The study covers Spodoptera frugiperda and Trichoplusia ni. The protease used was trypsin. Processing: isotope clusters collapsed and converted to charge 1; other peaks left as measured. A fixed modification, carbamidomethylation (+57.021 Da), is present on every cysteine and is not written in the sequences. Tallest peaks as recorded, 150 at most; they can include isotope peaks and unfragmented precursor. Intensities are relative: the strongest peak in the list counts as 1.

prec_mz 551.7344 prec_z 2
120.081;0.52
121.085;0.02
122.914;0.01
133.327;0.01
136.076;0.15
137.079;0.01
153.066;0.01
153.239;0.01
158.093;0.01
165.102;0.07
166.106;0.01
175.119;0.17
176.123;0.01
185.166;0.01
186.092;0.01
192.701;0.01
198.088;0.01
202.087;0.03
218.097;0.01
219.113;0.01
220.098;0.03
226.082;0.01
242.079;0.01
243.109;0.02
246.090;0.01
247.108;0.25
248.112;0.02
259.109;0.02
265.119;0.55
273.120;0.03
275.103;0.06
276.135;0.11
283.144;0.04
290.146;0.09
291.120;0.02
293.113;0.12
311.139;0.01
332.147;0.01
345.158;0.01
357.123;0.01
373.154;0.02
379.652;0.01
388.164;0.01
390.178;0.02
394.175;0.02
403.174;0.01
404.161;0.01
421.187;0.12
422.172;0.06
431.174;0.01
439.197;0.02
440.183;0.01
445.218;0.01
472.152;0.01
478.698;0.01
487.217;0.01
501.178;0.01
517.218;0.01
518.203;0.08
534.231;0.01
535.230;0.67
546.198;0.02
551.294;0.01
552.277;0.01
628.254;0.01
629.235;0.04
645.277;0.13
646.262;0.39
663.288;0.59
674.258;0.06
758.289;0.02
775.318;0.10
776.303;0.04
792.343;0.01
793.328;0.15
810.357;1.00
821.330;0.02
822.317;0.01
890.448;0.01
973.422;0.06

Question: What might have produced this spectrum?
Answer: EYFQNMDR
How sure: almost certain, 99%

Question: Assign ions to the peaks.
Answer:
- 120.081: imm F
- 121.085: imm F+i
- 136.076: imm Y
- 137.079: imm Y+i
- 158.093: y_1-17
- 175.119: y_1
- 176.123: y_1+i
- 218.097: NM-28 internal
- 243.109: QN internal
- 246.090: NM internal
- 265.119: a_2
- 273.120: y_2-17
- 275.103: b_2-18
- 276.135: FQ internal
- 283.144: YF-28 internal
- 290.146: y_2
- 293.113: b_2
- 311.139: YF internal
- 332.147: y_5^2
- 390.178: FQN internal
- 403.174: y_3-18
- 404.161: y_3-17
- 421.187: y_3
- 422.172: b_3-18
- 439.197: YFQ internal
- 440.183: b_3
- 478.698: y_7-17^2
- 487.217: y_7^2
- 517.218: y_4-18
- 518.203: y_4-17
- 535.230: y_4
- 645.277: y_5-18
- 646.262: y_5-17
- 663.288: y_5
- 792.343: y_6-18
- 793.328: y_6-17
- 810.357: y_6
- 973.422: y_7

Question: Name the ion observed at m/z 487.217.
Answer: The peak at m/z 487.217 is assigned to y_7^2, which represents the last 7 residues (YFQNMDR), charge 2+.

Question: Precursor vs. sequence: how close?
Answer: By calculation the m/z is 551.7347, which means an error of -0.6 ppm.

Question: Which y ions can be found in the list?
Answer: y1, y2, y3, y4, y5, y6 and y7.